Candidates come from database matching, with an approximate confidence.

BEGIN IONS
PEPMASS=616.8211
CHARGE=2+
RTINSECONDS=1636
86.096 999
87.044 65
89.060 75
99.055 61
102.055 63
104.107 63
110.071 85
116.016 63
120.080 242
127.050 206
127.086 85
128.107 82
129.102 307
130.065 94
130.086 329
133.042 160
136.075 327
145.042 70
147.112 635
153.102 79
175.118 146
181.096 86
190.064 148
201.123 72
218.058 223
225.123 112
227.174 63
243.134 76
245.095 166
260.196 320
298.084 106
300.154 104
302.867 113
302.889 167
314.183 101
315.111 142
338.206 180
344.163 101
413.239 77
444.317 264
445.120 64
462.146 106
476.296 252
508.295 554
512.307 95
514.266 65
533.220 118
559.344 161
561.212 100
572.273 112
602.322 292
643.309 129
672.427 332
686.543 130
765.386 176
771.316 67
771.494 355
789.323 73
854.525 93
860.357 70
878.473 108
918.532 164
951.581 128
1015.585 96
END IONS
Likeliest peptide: C[+57.0215]GPM[+15.9949]VLDALIK (confidence 0.99)
Chemical formula: C53H93N13O16S2 | Share of listed intensity explained: 64% | Backbone bonds with an ion: 9 of 10 | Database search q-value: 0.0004 | Protein: Succinate dehydrogenase [ubiquinone] iron-sulfur subunit, mitochondrial (Sdhb, Q9CQA3) | Location: 70-80 | Organism: Mus musculus
Fragment matches:
86.096 imm. L/I
129.102 y1-18
130.086 y1-17
133.042 a1
147.112 y1
190.064 a2
218.058 b2
227.174 int. LI
245.095 int. PM[+15.9949]
260.196 y2
300.154 int. LDA
315.111 b3
344.163 int. PM[+15.9949]V
413.239 int. LDAL
444.317 y4
462.146 b4
476.296 y9-64(2+)
508.295 y9(2+)
533.220 a5
559.344 y5
561.212 b5
572.273 int. PM[+15.9949]VLD
643.309 int. PM[+15.9949]VLDA
672.427 y6
771.316 b7-18
771.494 y7
789.323 b7
860.357 b8
918.532 y8
951.581 y9-64
1015.585 y9

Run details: The origin of the sample is Mus musculus. Experimental condition: genotype: wild type; treatment: anti-DBT antibody pull-down. Proteins were proteolysed with trypsin. How were the spectra acquired? On Q Exactive, using HCD.